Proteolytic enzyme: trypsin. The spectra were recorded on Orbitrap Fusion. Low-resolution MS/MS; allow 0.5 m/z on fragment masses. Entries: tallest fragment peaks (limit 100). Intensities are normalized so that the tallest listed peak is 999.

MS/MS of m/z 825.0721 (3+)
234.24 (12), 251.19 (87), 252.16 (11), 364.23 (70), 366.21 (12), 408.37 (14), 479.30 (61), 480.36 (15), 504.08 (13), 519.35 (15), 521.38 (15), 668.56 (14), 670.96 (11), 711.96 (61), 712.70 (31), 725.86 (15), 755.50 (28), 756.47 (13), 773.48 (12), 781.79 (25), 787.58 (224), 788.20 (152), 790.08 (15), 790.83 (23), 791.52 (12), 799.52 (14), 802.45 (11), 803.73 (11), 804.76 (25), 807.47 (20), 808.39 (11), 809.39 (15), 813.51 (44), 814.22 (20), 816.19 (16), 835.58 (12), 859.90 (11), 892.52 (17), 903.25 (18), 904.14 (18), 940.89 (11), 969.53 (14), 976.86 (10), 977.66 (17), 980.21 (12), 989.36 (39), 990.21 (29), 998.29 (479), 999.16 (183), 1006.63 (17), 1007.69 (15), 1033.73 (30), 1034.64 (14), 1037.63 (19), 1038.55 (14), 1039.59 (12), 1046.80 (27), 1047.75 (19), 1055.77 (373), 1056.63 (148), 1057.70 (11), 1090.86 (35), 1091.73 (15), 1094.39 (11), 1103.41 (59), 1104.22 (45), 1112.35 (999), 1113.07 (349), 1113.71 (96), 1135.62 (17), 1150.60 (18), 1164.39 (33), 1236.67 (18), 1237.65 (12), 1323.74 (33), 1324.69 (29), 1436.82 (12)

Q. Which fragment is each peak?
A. y6 755.50, y11 1323.74, y17^2+ 998.29, y18^2+ 1055.77, y19^2+ 1112.35, y20^3+ 787.58, b2 251.19, b3 364.23, b4 479.30, b18^2+ 1033.73, b19^2+ 1090.86, b20^2+ 1164.39, a7 807.47, b4 iso1 480.36, y6 iso1 756.47, y11 iso1 1324.69

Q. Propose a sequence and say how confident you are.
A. IHIDPC[Carbamidomethyl]VMALSTENHSFLNFK - very high

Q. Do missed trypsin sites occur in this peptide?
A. No missed sites.

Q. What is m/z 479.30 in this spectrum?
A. The ion b4 gives the peak at m/z 479.30; it corresponds to the first 4 residues (IHID), charge 1+.

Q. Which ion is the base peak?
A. The annotation at m/z 1112.35 is y19^2+, which stands for the last 19 residues (IDPCVMALSTENHSFLNFK), charge 2+.